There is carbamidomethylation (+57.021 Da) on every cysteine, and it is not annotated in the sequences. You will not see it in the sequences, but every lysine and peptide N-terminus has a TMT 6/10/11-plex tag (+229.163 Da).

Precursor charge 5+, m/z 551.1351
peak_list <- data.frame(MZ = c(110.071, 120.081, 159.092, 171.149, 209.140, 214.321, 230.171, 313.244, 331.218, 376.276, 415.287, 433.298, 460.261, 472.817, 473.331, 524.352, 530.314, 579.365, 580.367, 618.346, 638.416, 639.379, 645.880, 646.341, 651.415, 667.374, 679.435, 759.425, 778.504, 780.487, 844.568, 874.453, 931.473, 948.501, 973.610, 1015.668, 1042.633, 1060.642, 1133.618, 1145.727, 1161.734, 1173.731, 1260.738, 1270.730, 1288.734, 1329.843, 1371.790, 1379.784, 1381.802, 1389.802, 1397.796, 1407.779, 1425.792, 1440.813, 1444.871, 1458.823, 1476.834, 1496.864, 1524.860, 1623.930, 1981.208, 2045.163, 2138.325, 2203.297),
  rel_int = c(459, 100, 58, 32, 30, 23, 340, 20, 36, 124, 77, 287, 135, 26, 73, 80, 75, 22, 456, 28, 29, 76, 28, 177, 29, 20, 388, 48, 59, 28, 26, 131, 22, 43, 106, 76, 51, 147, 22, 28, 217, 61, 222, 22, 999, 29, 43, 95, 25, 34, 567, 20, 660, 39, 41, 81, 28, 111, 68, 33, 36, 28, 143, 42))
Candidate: GKSLESLDTSLFAKNPK, 99%
Modifications: only the fixed ones
Elemental formula: C113[13C]16H215N25[15N]4O35
Calculated monoisotopic mass: 2750.6354 Da
Backbone bonds with an ion: 10 of 16
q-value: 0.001
Organism: Homo sapiens
Precursor neutral mass: 2750.639 Da
Order not shown by the fragments: G1-L4, D8-T9, L11-F12, K14-N15
Assignments: 376.28: y1 | 473.33: y2 | 472.82: y4++ | 1015.67: y5 | 638.42: y7++ | 844.57: b4 | 973.61: b5 | 1060.64: b6 | 1173.73: b7 | 1389.80: b9 | 1476.83: b10 | 1042.63: b6-H2O | 1371.79: b9-H2O | 1458.82: b10-H2O | 1145.73: a7 | 120.08: immonium F | 230.17: tag ion

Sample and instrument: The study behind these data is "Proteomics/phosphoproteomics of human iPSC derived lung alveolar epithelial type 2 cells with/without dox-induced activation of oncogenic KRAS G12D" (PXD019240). Source species: Homo sapiens. Sample details: strain: iPSC line with NKX2-1 GFP and SFTPC tdTomato reporters; material: iPSC-derived alveolar epithelial type 2 cells; genotype: doxycycline-inducible KRAS G12D in AAVS1; extract: whole proteome; tmt mix: doxycycline vs vehicle. The proteins had been digested by trypsin. Instrument | Q Exactive HF-X. Charge deconvolution was applied to those fragments whose charge was readable.